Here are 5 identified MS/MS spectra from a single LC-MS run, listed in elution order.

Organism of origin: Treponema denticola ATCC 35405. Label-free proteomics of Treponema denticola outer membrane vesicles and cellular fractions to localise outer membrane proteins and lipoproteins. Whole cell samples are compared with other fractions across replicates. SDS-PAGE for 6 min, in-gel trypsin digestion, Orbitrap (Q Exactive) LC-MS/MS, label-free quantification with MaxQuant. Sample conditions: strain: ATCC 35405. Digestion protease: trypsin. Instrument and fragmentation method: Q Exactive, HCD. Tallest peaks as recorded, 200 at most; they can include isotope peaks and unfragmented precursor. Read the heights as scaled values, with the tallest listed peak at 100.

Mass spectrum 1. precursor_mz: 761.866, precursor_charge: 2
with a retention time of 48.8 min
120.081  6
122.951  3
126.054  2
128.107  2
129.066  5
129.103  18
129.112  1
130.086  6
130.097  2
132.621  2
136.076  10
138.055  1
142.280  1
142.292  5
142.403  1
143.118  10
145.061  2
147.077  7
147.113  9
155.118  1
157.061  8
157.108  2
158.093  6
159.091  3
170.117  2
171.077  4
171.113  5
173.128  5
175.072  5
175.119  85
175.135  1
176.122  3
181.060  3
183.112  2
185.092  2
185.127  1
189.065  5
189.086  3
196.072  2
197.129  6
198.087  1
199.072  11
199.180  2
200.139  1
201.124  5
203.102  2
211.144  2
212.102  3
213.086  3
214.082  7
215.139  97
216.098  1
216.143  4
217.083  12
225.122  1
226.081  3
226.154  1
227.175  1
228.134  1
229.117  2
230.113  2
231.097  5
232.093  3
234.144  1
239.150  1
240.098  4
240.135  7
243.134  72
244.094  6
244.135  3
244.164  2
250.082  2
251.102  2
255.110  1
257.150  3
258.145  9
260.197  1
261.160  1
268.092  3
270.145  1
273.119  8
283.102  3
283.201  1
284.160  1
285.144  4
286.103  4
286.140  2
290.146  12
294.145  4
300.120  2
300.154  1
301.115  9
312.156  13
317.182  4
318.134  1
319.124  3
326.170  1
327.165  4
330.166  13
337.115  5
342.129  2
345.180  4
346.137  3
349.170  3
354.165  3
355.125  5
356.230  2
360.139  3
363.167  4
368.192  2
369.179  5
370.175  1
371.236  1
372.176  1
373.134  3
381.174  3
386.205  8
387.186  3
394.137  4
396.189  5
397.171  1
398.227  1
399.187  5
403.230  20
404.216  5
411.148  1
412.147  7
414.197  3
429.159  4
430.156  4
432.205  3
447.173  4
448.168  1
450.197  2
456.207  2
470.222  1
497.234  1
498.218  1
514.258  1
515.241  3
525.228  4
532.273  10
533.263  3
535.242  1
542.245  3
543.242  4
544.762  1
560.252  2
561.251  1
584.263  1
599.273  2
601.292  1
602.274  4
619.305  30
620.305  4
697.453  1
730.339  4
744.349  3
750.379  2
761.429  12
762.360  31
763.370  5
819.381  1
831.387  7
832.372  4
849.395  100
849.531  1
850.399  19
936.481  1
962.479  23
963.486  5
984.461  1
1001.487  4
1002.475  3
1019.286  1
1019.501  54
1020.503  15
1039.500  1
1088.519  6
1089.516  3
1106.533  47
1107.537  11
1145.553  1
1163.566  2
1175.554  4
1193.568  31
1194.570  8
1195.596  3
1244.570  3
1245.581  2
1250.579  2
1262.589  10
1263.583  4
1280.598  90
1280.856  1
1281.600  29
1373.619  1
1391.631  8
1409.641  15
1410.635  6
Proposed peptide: IESSSGLSE(me)SEIDR
Confidence in the match: fairly high, 85%
Explained intensity: 73% | Protein: Chaperone protein DnaK (dnaK, Q73Q16) | Residues: 495-508 | Taxon: Treponema denticola
Matched peaks:
* 143.118 = int GL-CO
* 145.061 = int SG
* 147.077 = int SS-CO
* 157.061 = int SS-H2O
* 157.108 = y1-H2O
* 158.093 = y1-NH3
* 171.113 = int GL
* 173.128 = int LS-CO
* 175.072 = int SS
* 175.119 = y1
* 176.122 = y1 iso1
* 183.112 = int LS-H2O
* 189.086 = int ES-CO
* 199.072 = int ES-H2O
* 201.124 = int LS
* 203.102 = int SE(me)-CO
* 213.086 = int SE(me)-H2O
* 214.082 = int SSG-H2O
* 215.139 = a2
* 216.143 = a2 iso1
* 217.083 = int ES
* 225.122 = b2-H2O
* 229.117 = int ID
* 231.097 = int SE(me)
* 232.093 = int SSG
* 240.135 = int SGL-H2O
* 243.134 = b2
* 244.135 = b2 iso1
* 258.145 = int SGL
* 273.119 = y2-NH3
* 290.146 = y2
* 312.156 = b3-H2O
* 319.124 = int SSSG
* 330.166 = b3
* 342.129 = int E(me)SE-H2O
* 345.180 = int SSGL
* 360.139 = int E(me)SE
* 386.205 = y3-NH3
* 399.187 = b4-H2O
* 403.230 = y3
* 447.173 = int SE(me)SE
* 514.258 = y4-H2O
* 515.241 = y4-NH3
* 532.273 = y4
* 543.242 = b6-H2O
* 544.762 = y10-H2O(2+)
* 601.292 = y5-H2O
* 602.274 = y5-NH3
* 619.305 = y5
* 620.305 = y5 iso1
* 744.349 = y6-H2O
* 831.387 = y7-H2O
* 832.372 = y7-NH3
* 849.395 = y7
* 850.399 = y7 iso1
* 962.479 = y8
* 963.486 = y8 iso1
* 1001.487 = y9-H2O
* 1002.475 = y9-NH3
* 1019.501 = y9
* 1020.503 = y9 iso1
* 1088.519 = y10-H2O
* 1089.516 = y10-H2O iso1
* 1106.533 = y10
* 1107.537 = y10 iso1
* 1175.554 = y11-H2O
* 1193.568 = y11
* 1194.570 = y11 iso1
* 1262.589 = y12-H2O
* 1263.583 = y12-H2O iso1
* 1280.598 = y12
* 1281.600 = y12 iso1
* 1391.631 = y13-H2O
* 1409.641 = y13
* 1410.635 = y13 iso1

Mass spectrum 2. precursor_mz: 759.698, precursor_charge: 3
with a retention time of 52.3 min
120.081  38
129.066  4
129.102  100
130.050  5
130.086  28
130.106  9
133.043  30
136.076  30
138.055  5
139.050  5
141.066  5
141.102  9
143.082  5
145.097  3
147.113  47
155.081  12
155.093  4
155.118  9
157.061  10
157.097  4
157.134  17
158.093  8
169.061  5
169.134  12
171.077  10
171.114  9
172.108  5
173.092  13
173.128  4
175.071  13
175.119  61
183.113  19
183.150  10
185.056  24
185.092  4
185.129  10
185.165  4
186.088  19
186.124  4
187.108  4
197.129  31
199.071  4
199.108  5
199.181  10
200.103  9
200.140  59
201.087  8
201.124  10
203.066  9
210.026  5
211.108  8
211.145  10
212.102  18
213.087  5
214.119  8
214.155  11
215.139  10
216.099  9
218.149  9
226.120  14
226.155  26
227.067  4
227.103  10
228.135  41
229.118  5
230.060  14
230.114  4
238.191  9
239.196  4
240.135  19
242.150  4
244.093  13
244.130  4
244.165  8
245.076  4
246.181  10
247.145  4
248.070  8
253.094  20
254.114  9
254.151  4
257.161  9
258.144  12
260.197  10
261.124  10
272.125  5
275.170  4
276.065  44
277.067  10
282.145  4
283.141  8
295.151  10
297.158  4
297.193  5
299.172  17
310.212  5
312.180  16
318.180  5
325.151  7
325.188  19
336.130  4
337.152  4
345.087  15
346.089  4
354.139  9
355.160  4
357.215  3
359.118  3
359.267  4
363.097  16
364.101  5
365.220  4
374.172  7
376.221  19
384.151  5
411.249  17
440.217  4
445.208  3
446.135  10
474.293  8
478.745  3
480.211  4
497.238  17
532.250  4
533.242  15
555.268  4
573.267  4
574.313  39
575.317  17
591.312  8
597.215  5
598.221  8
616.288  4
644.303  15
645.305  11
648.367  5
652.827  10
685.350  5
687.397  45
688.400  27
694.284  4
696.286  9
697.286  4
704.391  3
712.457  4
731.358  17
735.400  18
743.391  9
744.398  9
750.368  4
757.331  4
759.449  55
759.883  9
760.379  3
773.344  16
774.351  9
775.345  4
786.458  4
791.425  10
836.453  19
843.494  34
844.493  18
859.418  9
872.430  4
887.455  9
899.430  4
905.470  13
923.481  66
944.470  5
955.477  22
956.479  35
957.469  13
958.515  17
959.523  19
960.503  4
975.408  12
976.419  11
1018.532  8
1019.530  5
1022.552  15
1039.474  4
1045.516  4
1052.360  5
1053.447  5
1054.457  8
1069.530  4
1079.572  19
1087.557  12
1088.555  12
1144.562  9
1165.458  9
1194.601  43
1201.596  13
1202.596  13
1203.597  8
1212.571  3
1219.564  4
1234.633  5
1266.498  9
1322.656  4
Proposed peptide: DSPKESMAEVNEDGVIYVHR as its M+2 isotope
Confidence in the match: high, 99%
Explained intensity: 20% | Protein: Lipoprotein (TDE_2390, Q73JM7) | Residues: 46-65 | Taxon: Treponema denticola
Matched peaks:
* 136.076 = imm Y
* 158.093 = y1-NH3
* 175.071 = a2
* 175.119 = y1
* 185.056 = b2-H2O
* 203.066 = b2
* 272.125 = a3
* 295.151 = y2-NH3
* 312.180 = y2
* 411.249 = y3
* 574.313 = y4
* 575.317 = y4 iso1
* 687.397 = y5
* 688.400 = y5 iso1
* 786.458 = y6
* 843.494 = y7
* 844.493 = y7 iso1
* 958.515 = y8
* 959.523 = y8 iso1
* 975.408 = b9
* 976.419 = b9 iso1
* 1087.557 = y9
* 1088.555 = y9 iso1
* 1201.596 = y10
* 1202.596 = y10 iso1
* 1203.597 = y10 iso2

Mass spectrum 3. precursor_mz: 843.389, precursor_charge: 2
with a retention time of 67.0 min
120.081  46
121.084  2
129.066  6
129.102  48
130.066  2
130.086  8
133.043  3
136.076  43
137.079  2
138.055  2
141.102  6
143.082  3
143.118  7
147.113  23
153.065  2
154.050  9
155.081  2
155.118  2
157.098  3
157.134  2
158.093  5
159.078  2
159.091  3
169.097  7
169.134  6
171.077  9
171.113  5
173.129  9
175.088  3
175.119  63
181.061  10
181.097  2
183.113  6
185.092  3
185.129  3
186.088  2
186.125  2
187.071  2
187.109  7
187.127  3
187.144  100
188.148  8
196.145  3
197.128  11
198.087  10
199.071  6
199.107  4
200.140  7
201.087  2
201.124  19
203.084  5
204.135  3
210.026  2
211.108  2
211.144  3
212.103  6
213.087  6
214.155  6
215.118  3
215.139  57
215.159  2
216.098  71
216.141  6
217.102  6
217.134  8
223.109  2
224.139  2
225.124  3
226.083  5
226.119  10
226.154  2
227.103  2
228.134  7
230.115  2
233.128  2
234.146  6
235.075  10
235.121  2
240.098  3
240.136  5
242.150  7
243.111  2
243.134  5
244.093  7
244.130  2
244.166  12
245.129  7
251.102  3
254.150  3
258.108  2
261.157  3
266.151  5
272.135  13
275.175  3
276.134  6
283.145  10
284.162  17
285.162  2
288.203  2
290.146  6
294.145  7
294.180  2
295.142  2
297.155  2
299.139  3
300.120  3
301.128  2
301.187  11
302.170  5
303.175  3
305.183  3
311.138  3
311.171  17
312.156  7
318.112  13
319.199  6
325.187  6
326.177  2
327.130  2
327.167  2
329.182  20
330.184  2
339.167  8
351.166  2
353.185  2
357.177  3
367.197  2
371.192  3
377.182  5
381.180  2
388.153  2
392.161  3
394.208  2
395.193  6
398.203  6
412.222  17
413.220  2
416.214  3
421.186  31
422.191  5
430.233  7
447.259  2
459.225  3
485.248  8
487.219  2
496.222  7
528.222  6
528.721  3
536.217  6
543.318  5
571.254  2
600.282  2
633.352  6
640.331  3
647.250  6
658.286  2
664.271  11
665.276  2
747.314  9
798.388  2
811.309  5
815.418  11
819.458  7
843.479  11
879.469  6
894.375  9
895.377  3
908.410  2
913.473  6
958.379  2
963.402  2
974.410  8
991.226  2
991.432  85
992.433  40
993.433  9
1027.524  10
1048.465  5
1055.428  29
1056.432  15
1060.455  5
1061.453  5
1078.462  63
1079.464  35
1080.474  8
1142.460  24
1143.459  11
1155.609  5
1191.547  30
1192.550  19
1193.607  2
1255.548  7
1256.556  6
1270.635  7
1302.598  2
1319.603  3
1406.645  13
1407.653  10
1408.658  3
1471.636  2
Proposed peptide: TLSQLSPFM(ox)QDMDR as its M+1 isotope
Confidence in the match: high, 99%
Explained intensity: 53% | Protein: Oligoendopeptidase F, putative (TDE_2738, Q73J38) | Residues: 170-183 | Taxon: Treponema denticola
Matched peaks:
* 120.081 = imm F
* 121.084 = imm F iso1
* 158.093 = y1-NH3
* 175.119 = y1
* 187.144 = a2
* 188.148 = a2 iso1
* 197.128 = b2-H2O
* 215.139 = b2
* 216.141 = b2 iso1
* 272.135 = y2-H2O
* 284.162 = b3-H2O
* 285.162 = b3-H2O iso1
* 290.146 = y2
* 302.170 = b3
* 311.171 = int LSQ-H2O
* 329.182 = int LSQ
* 330.184 = int LSQ iso1
* 392.161 = int PFM(ox)
* 412.222 = b4-H2O
* 416.214 = int SQLS
* 421.186 = y3
* 422.191 = y3 iso1
* 430.233 = b4
* 496.222 = y8-CH4SO(2+)
* 528.222 = y8(2+)
* 528.721 = y8(2+) iso1
* 536.217 = y4
* 543.318 = b5
* 647.250 = y5-NH3
* 664.271 = y5
* 665.276 = y5 iso1
* 747.314 = y6-CH4SO
* 811.309 = y6
* 894.375 = y7-CH4SO
* 895.377 = y7-CH4SO iso1
* 958.379 = y7
* 991.432 = y8-CH4SO
* 992.433 = y8-CH4SO iso1
* 993.433 = y8-CH4SO iso2
* 1055.428 = y8
* 1056.432 = y8 iso1
* 1078.462 = y9-CH4SO
* 1079.464 = y9-CH4SO iso1
* 1080.474 = y9-CH4SO iso2
* 1142.460 = y9
* 1143.459 = y9 iso1
* 1191.547 = y10-CH4SO
* 1192.550 = y10-CH4SO iso1
* 1255.548 = y10
* 1256.556 = y10 iso1
* 1319.603 = y11-CH4SO
* 1406.645 = y12-CH4SO
* 1407.653 = y12-CH4SO iso1
* 1408.658 = y12-CH4SO iso2

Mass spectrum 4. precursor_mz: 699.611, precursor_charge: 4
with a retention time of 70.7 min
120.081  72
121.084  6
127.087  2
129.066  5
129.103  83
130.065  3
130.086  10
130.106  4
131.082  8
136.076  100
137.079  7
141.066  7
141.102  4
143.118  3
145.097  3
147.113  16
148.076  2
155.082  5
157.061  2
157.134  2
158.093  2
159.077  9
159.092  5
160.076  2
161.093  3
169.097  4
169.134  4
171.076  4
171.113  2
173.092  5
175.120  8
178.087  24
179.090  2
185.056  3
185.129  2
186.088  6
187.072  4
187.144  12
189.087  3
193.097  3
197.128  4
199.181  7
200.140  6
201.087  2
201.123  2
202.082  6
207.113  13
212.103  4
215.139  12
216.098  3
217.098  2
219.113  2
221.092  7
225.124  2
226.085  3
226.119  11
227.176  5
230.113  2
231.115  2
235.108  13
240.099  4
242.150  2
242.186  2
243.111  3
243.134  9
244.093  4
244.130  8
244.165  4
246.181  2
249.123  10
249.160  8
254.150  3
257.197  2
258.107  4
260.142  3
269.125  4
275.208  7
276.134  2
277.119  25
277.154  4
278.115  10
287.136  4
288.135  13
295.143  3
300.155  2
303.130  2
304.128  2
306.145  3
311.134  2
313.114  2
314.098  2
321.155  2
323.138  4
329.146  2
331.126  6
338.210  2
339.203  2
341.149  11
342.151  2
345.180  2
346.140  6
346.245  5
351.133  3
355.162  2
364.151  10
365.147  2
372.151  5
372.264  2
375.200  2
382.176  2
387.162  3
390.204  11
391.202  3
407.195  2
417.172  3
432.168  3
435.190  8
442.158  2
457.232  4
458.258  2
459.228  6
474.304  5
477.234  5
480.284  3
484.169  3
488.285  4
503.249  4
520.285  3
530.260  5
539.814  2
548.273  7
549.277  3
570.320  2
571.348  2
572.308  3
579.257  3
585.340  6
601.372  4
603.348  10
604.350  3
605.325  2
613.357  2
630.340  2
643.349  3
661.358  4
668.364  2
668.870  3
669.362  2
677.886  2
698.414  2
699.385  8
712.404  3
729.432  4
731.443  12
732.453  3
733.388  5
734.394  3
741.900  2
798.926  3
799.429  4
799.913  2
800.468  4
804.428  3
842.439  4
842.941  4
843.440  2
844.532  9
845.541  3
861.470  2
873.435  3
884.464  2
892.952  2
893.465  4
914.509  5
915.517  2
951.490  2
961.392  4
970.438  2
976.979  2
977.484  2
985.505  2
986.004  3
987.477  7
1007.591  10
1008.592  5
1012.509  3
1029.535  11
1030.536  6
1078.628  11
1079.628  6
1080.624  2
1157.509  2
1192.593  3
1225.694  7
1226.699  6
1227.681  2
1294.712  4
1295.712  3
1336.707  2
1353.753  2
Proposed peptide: ASFELLYGGATSNEQFAYLKEQAKK as its M+2 isotope
Confidence in the match: high, 99%
Explained intensity: 69% | Protein: Oligopeptide/dipeptide ABC transporter, periplasmic peptide-binding protein, putative (TDE_0985, Q73P15) | Residues: 451-475 | Taxon: Treponema denticola
Matched peaks:
* 120.081 = imm F
* 121.084 = imm F iso1
* 129.066 = int GA
* 129.103 = y1-H2O
* 130.086 = y1-NH3
* 130.106 = y1-H2O iso1
* 131.082 = a2
* 136.076 = imm Y
* 137.079 = imm Y iso1
* 141.066 = b2-H2O
* 145.097 = int AT-CO
* 147.113 = y1
* 155.082 = int AT-H2O
* 159.077 = b2
* 161.093 = int TS-CO
* 171.076 = int TS-H2O
* 173.092 = int AT
* 186.088 = int GGA
* 189.087 = int TS
* 193.097 = int YG-CO
* 199.181 = int LL-CO
* 200.140 = int AK
* 202.082 = int SN
* 207.113 = int SF-CO
* 212.103 = int GAT-H2O
* 215.139 = int EL-CO
* 216.098 = int NE-CO
* 217.098 = int SF-H2O
* 219.113 = int FA
* 221.092 = int YG
* 225.124 = int EL-H2O
* 226.085 = int NE-H2O
* 227.176 = int LL
* 230.113 = int GAT
* 235.108 = int SF
* 240.099 = int EQ-H2O
* 242.186 = int LK
* 243.134 = int EL
* 244.093 = int NE
* 249.123 = int FE-CO
* 249.160 = int LY-CO
* 257.197 = y2-H2O
* 258.107 = int EQ
* 275.208 = y2
* 276.134 = int QF
* 277.119 = int FE
* 277.154 = int LY
* 278.115 = int YGG
* 287.136 = int GGAT
* 288.135 = b3-H2O
* 303.130 = int TSN
* 306.145 = b3
* 311.134 = int EQA-H2O
* 313.114 = int SNE-H2O
* 329.146 = int EQA
* 331.126 = int SNE
* 346.140 = int SFE-H2O
* 346.245 = y3
* 364.151 = int SFE
* 372.151 = int NEQ
* 382.176 = int FAY
* 390.204 = int FEL
* 391.202 = int LYGG
* 407.195 = a4
* 435.190 = b4
* 474.304 = y4
* 477.234 = int SFEL
* 530.260 = b5-H2O
* 539.814 = y9(2+)
* 548.273 = b5
* 549.277 = b5 iso1
* 585.340 = y5-H2O
* 603.348 = y5
* 604.350 = y5 iso1
* 613.357 = y10(2+)
* 643.349 = b6-H2O
* 661.358 = b6
* 668.870 = y11-NH3(2+)
* 731.443 = y6
* 732.453 = y6 iso1
* 733.388 = y12-NH3(2+)
* 741.900 = y12(2+)
* 798.926 = y13(2+)
* 799.429 = y13(2+) iso1
* 842.439 = y14(2+)
* 842.941 = y14(2+) iso1
* 843.440 = y14(2+) iso2
* 844.532 = y7
* 845.541 = y7 iso1
* 985.505 = y18(2+)
* 986.004 = y18(2+) iso1
* 1007.591 = y8
* 1008.592 = y8 iso1
* 1078.628 = y9
* 1079.628 = y9 iso1
* 1080.624 = y9 iso2
* 1225.694 = y10
* 1226.699 = y10 iso1
* 1353.753 = y11

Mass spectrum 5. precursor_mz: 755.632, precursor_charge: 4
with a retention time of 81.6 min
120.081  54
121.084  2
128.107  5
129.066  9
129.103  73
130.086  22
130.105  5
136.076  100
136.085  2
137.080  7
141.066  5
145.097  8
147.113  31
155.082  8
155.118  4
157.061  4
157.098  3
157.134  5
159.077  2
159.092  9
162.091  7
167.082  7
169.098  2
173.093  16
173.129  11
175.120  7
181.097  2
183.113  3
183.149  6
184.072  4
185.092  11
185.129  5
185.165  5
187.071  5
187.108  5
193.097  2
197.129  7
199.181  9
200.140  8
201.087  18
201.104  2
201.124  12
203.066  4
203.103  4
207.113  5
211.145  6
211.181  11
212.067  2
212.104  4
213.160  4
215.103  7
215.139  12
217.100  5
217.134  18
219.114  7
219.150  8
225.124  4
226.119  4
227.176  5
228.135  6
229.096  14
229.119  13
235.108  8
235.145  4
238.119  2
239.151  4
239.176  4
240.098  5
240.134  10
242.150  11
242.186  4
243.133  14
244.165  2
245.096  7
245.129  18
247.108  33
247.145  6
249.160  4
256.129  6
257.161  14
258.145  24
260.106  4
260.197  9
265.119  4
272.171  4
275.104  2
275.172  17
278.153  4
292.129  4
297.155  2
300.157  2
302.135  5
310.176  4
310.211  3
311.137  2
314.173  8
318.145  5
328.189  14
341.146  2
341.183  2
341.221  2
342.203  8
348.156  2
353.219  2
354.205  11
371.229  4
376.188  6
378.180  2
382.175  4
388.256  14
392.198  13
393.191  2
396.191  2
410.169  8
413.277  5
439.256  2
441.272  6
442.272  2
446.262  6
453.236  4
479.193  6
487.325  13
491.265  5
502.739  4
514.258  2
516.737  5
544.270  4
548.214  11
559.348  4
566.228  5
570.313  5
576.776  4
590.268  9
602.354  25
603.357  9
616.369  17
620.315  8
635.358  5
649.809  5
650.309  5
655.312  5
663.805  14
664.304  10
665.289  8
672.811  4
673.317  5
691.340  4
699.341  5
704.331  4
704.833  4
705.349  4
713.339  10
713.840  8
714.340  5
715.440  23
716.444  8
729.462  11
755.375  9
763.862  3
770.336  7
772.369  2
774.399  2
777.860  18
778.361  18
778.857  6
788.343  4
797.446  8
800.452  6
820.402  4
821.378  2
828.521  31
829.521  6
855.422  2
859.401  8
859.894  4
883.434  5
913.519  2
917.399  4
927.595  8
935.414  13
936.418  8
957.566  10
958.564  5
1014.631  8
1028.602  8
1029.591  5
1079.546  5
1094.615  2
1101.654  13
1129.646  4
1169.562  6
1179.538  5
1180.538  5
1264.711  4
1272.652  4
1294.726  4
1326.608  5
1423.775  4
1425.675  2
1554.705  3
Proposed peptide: DDKGKEDFPFFVEYATTAELLDVIQK as its M+1 isotope
Confidence in the match: high, 99%
Explained intensity: 48% | Protein: Pyrrolo-quinoline quinone repeat domain-containing protein (TDE_2698, Q73J78) | Residues: 362-387 | Taxon: Treponema denticola
Matched peaks:
* 120.081 = imm F
* 121.084 = imm F iso1
* 129.103 = y1-H2O
* 130.086 = y1-NH3
* 130.105 = y1-H2O iso1
* 136.076 = imm Y
* 137.080 = imm Y iso1
* 147.113 = y1
* 203.066 = a2
* 244.165 = y4(2+)
* 257.161 = y2-H2O
* 258.145 = y2-NH3
* 275.172 = y2
* 302.135 = int TAE
* 314.173 = int AEL
* 328.189 = int LDV
* 341.146 = b3-H2O
* 341.221 = int VIQ
* 342.203 = int LLD
* 371.229 = y3-NH3
* 376.188 = int FVE
* 388.256 = y3
* 392.198 = int FPF
* 441.272 = int LLDV
* 442.272 = int LLDV iso1
* 487.325 = y4
* 491.265 = int PFFV
* 516.737 = b9(2+)
* 544.270 = b5
* 590.268 = b10(2+)
* 602.354 = y5
* 603.357 = y5 iso1
* 655.312 = b6-H2O
* 663.805 = b11(2+)
* 664.304 = b11(2+) iso1
* 673.317 = b6
* 704.331 = b12-H2O(2+)
* 704.833 = b12-H2O(2+) iso1
* 713.339 = b12(2+)
* 713.840 = b12(2+) iso1
* 714.340 = b12(2+) iso2
* 715.440 = y6
* 716.444 = y6 iso1
* 770.336 = b7-H2O
* 777.860 = b13(2+)
* 778.361 = b13(2+) iso1
* 778.857 = b13(2+) iso2
* 788.343 = b7
* 828.521 = y7
* 829.521 = y7 iso1
* 859.401 = b14(2+)
* 917.399 = b8-H2O
* 935.414 = b8
* 936.418 = b8 iso1
* 957.566 = y8
* 958.564 = y8 iso1
* 1028.602 = y9
* 1129.646 = y10
* 1179.538 = b10
* 1180.538 = b10 iso1
* 1326.608 = b11
* 1425.675 = b12
* 1554.705 = b13